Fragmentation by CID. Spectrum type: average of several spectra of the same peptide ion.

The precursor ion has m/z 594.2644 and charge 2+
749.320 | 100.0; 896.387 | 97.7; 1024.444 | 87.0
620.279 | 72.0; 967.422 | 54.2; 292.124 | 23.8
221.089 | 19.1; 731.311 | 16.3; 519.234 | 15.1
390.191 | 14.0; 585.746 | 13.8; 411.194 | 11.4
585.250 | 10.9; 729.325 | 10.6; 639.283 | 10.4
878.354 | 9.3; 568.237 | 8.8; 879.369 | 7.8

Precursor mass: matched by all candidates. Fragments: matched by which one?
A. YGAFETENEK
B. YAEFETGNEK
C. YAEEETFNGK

Select A (YGAFETENEK). The b and y ions that match come to 10 for A, 2 for B and 1 for C.

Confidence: high
Explained peaks:
y6 749.320
y7 896.387
y9 1024.444
y5 620.279
y8 967.422
b3 292.124
b2 221.089
y6-18 731.311
y4 519.234
y3 390.191
prec-17^2 585.746
prec-18^2 585.250
b5 568.237